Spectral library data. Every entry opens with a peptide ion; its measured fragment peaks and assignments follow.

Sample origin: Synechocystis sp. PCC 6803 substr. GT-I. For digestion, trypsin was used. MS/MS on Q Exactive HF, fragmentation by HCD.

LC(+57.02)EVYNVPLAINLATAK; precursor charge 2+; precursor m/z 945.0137
131.118 60
136.076 38 immonium Y
183.113 43
210.350 18
210.363 26
218.150 18 y2
229.118 19 internal-EV
243.134 22
246.127 38 a2
257.095 35
274.122 218 b2
278.113 39 internal-YN
282.181 33 internal-PLA
290.080 87 internal-C(+57.02)E
312.155 95
319.197 38 y3
377.182 55 internal-VYN
389.149 144 internal-C(+57.02)EV
390.234 38 y4
395.264 32 internal-PLAI
403.164 310 b3
457.211 21
474.235 56 a4
492.283 33
502.233 136 b4
503.319 33 y5
506.223 19 internal-EVYN
509.307 24 internal-PLAIN
552.212 35 internal-C(+57.02)EVY
556.280 21
566.228 20
601.301 17
605.292 23
617.361 104 y6
622.393 50 internal-PLAINL
637.304 23 a5
665.296 26 b5
666.255 16
693.428 37
730.446 54 y7
734.318 32
748.299 21
762.312 64 b6-NH3
765.321 28
776.468 24
779.341 42 b6
801.484 59 y8
833.388 27
847.502 30
861.382 37 b7-NH3
865.515 21
878.407 98 b7
881.475 73
914.566 17 y9
993.609 33 y10-H2O
994.597 31 y10-NH3
1011.620 999 y10
1110.688 120 y11
1117.600 25
1118.605 25
1224.731 167 y12
1387.795 231 y13
1486.860 45 y14
1615.900 35 y15
Probability correct: 0.99